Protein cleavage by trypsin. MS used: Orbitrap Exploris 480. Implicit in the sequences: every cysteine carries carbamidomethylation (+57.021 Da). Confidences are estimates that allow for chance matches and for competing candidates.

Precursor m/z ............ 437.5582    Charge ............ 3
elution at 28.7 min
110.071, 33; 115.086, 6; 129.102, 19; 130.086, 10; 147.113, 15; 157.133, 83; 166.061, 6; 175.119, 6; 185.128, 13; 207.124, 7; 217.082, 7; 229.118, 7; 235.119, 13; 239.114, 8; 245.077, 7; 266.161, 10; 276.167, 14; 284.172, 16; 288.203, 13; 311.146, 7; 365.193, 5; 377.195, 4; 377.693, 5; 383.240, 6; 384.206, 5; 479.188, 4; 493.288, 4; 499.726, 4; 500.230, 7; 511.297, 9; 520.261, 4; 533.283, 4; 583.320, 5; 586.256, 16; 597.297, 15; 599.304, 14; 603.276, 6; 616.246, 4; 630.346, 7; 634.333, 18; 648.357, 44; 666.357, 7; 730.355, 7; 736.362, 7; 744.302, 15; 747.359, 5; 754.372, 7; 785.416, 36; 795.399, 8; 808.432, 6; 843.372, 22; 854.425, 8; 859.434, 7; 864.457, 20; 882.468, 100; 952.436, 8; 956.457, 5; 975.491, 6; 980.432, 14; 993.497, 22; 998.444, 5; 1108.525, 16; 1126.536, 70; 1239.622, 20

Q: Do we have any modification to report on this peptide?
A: None to report.

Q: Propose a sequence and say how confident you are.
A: ALDEPHHQVHK
Assignment confidence: near certain

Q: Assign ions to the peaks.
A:
ion	m/z
y1 +K	147.11
y2 +H	284.17
y3 +V	383.24
y4 +Q	511.30
y5 +H	648.36
y6 +H	785.42
y7 +P	882.47
y9 +DE	1126.54
y10 +L	1239.62
b2 +AL	185.13
y1-H2O	129.10
y1-NH3	130.09
y2-H2O	266.16
y4-H2O	493.29
y8-H2O	993.50
y9-H2O	1108.53
a2	157.13
int. PH-CO	207.12
int. DE-CO	217.08
int. LD	229.12
int. PH	235.12
int. DE	245.08
int. HQV	365.19
int. DEPH	479.19
int. PHHQV	599.30
int. PHHQVH	736.36
H immonium	110.07

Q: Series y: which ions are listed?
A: y1, y2, y3, y4, y5, y6, y7, y9 and y10.

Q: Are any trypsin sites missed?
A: No site was missed.

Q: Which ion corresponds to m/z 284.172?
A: The ion y2 accounts for m/z 284.172: the last 2 residues (HK), charge 1+.

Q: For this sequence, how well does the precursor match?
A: The error is 0.0 ppm relative to the theoretical m/z of 437.5582.